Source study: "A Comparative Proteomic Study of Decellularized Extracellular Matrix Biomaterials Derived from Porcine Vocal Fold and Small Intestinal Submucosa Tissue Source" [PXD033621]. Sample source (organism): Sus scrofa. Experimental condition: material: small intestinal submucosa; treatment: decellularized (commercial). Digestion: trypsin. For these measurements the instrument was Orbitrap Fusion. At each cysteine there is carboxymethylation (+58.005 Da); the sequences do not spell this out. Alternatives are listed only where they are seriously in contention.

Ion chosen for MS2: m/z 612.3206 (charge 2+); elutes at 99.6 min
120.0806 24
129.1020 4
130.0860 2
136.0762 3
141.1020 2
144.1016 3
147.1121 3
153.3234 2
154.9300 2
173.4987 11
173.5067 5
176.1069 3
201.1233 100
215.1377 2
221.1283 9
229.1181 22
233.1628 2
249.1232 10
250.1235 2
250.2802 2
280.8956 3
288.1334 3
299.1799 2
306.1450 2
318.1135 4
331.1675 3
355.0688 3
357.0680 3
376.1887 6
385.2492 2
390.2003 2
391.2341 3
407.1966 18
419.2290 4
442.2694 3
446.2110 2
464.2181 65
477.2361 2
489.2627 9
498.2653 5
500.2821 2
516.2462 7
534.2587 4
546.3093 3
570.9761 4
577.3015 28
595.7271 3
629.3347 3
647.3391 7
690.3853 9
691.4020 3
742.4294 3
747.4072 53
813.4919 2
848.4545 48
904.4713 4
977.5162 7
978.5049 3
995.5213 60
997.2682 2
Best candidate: DIFTGLIGPM(+31.99)K
Assignment confidence: 90%
Also possible: -
PTMs: dioxidation on M10 | Elemental formula: C55H90N12O17S | Calculated monoisotopic mass: 1222.6268 Da | Mass error: -0.1 ppm | Bond coverage: 8 of 10 | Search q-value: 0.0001 | Measured neutral mass: 1222.627 Da
Assignments: 147.1121 = y1 +K, 407.1966 = y3 +PM(+31.99), 464.2181 = y4 +G, 577.3015 = y5 +I, 690.3853 = y6 +L, 747.4072 = y7 +G, 848.4545 = y8 +T, 995.5213 = y9 +F, 498.2653 = y9^2, 229.1181 = b2 +DI, 376.1887 = b3 +F, 477.2361 = b4 +T, 534.2587 = b5 +G, 647.3391 = b6 +L, 129.1020 = y1-H2O, 130.0860 = y1-NH3, 977.5162 = y9-H2O, 978.5049 = y9-NH3, 489.2627 = y9-H2O^2, 516.2462 = b5-H2O, 629.3347 = b6-H2O, 201.1233 = a2, 221.1283 = FT-CO internal, 249.1232 = FT internal, 288.1334 = FTG-H2O internal, 306.1450 = FTG internal, 318.1135 = GPM(+31.99) internal, 419.2290 = IFTG internal, 120.0806 = immonium F